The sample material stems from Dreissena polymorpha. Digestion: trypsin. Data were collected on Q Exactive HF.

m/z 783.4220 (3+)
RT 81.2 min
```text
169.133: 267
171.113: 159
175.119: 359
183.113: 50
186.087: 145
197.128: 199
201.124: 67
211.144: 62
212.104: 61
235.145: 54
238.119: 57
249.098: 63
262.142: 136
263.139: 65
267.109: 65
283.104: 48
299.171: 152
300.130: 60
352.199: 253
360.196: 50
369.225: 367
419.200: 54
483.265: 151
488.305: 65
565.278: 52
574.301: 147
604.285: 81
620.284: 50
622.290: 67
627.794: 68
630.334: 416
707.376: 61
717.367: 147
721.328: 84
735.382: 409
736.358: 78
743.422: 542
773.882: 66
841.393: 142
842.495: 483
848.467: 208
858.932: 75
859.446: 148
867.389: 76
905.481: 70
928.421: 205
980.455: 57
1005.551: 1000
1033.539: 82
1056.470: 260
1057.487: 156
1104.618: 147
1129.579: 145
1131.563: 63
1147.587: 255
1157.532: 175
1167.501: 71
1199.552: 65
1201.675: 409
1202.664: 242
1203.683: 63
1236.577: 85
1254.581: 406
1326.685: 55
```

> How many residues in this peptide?
21 residues in total.

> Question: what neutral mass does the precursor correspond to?
The neutral mass is 2347.244 Da, from (m/z − 1.00728) × 3.

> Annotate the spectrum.
175.119: y1
369.225: y3
483.265: y4
630.334: y5
743.422: y6
842.495: y7
1005.551: y8
1104.618: y9
1201.675: y10
267.109: b2
565.278: b5
622.290: b6
735.382: b7
848.467: b8
905.481: b9
1033.539: b10
1147.587: b11
574.301: b11++
352.199: y3-NH3
249.098: b2-H2O
419.200: b4-H2O
604.285: b6-H2O
717.367: b7-H2O
1129.579: b11-H2O
1326.685: b13-NH3
169.133: int. PV-CO
171.113: int. GL
186.087: int. QG
197.128: int. PV
212.104: int. NP
235.145: int. VY-CO
263.139: int. VY
299.171: int. GLQ
300.130: int. GQN

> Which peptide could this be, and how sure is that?
1. EHGLQGILGQNPVYVIFNPPR, 0.99

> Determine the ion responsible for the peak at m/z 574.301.
m/z: 574.301 | Ion: b11++ | Description: the first 11 residues (EHGLQGILGQN), charge 2+

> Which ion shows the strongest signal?
m/z 1005.551, ion y8, the last 8 residues (YVIFNPPR), charge 1+.

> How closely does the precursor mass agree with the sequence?
The deviation from the calculated m/z of 783.4218 is +0.2 ppm.

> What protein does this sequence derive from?
Constitutive coactivator of PPAR-gamma-like protein 1 (DPMN_118690, A0A9D4JLZ0), residues 176 to 196.